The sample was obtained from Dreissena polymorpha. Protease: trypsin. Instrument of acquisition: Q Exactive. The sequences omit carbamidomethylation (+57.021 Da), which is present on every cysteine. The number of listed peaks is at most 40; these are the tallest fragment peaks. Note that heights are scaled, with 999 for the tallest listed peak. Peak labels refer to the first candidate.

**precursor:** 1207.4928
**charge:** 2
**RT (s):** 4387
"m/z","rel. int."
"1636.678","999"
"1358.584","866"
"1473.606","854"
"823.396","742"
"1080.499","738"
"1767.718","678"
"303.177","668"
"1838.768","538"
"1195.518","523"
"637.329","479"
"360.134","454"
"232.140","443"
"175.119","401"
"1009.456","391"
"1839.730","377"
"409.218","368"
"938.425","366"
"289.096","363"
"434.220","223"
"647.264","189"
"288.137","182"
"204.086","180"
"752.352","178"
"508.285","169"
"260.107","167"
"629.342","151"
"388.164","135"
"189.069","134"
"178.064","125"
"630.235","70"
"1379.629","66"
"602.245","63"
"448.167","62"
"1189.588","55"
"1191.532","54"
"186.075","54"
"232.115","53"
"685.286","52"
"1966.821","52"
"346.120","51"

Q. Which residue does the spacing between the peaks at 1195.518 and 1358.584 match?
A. The gap equals 163.066 and corresponds to tyrosine (Y), which has a residue mass of 163.063.

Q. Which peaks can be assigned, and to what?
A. y1 at 175.12, b2 at 189.07, internal VC at 260.11, b3 at 288.14, internal CQ at 289.10, internal CQA at 360.13, internal VCQ at 388.16, y3 at 409.22, b4 at 448.17, y4 at 508.29, b6-17 at 630.24, y5 at 637.33, b6 at 647.26, y6 at 752.35, y7 at 823.40, y8 at 938.43, y9 at 1009.46, y10 at 1080.50, y11 at 1195.52, y12 at 1358.58, y13 at 1473.61, y14 at 1636.68, y15 at 1767.72, y16 at 1838.77, y17 at 1966.82

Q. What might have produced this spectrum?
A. GMVCQAMYDYDAADADEVSFR
Probability: 0.99

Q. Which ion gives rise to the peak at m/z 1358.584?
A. mz=1358.584; ion=y12; description=the last 12 residues (YDAADADEVSFR), charge 1+